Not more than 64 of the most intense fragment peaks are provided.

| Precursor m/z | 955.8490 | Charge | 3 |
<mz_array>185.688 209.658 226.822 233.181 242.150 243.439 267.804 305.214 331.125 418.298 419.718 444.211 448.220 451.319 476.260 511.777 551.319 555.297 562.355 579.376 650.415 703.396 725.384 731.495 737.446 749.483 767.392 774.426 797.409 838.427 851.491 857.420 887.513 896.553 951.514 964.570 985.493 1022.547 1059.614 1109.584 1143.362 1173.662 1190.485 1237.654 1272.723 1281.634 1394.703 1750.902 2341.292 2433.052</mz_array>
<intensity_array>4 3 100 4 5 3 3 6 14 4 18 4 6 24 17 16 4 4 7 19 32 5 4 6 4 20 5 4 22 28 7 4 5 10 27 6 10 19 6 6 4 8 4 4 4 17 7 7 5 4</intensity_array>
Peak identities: y1 at 451.32 | y2 at 579.38 | y3 at 650.42 | y4 at 749.48 | y5 at 896.55 | y6 at 1059.61 | y7 at 1173.66 | y8 at 1272.72 | b2 at 551.32 | b4 at 767.39 | b5 at 838.43 | b6 at 951.51 | b7 at 1022.55 | b8 at 1109.58 | b10 at 1281.63 | b11 at 1394.70 | y2-NH3 at 562.36 | b4-CH4SO at 703.40 | b5-CH4SO at 774.43 | b6-CH4SO at 887.51 | internal-IQ at 242.15 | internal-ASGD at 331.13 | internal-AVNY at 448.22 | tag ion at 305.21
Candidate peptides:
1. [+304.2071]-M[+15.9949]VSEAIASGDIQAVNYFVAQK[+304.2071]: almost certain, 99%
Chemical formula: C115[13C]14H207N27[15N]4O39S
Matched intensity: 51%
Backbone bonds with an ion: 16 of 20
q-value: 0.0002
Precursor neutral mass: 2864.525 Da
Order not shown by the fragments: M1-V2, S3-E4, G9-D10, Q12-A13

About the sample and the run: The protease used was trypsin. Data acquired on Orbitrap Fusion Lumos.